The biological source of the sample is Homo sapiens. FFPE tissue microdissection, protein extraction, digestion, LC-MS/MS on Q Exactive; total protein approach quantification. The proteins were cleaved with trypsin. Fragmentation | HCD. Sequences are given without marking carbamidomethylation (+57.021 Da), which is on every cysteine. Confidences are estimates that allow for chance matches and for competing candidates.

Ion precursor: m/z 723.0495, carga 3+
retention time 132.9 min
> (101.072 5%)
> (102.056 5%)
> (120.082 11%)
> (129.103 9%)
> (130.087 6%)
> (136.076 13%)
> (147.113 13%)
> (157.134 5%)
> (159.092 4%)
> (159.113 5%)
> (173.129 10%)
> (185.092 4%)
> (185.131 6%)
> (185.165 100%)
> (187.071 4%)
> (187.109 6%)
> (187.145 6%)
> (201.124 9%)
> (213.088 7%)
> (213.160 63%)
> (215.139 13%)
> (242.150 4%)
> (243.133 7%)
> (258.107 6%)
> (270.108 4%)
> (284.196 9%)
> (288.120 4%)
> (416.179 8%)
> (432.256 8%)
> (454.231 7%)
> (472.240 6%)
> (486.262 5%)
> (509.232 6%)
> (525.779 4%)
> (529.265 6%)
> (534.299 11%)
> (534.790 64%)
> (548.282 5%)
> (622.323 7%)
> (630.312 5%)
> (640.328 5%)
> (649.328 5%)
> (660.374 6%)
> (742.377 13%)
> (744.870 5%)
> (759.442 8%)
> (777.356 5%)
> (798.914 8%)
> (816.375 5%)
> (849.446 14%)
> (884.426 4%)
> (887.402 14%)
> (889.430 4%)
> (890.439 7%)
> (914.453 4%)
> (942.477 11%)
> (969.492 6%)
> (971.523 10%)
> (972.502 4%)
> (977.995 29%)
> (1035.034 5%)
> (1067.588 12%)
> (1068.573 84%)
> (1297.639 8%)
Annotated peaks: a2 185.165, y9 1068.573, y9^2+ 534.790, b2 213.160, y18^2+ 977.995, y15^2+ 849.446, y13^2+ 742.377, y1 147.113, internal TL 215.139, y17^2+ 942.477, y8 971.523, internal LS-CO 173.129, internal LS 201.124, b3 284.196, y1-H2O 129.103, y3 432.256, y6 759.442, y11 1297.639, y14^2+ 798.914, internal SVND 416.179, internal DP 213.088, y4-H2O 529.265, internal AGE 258.107, y5 660.374, internal TL-CO 187.145, internal SV 187.109, y1-NH3 130.087, internal LA 185.131, y18-NH3^2+ 969.492, internal SV-CO 159.113, y8^2+ 486.262, y11-H2O^2+ 640.328, immonium E 102.056, y11^2+ 649.328, internal LA-CO 157.134, internal GET 288.120, internal LAG 242.150, internal GE 187.071, internal DP-CO 185.092, internal GET-H2O 270.108, y9-H2O^2+ 525.779
Best candidate: VLAGETLSVNDPPDVLDRQ[Deamidated]K - 0.99
Modifications: deamidation on Q19
Formula: C93H155N25O34
Share of listed intensity explained: 79%
Cleavages seen: 12 of 19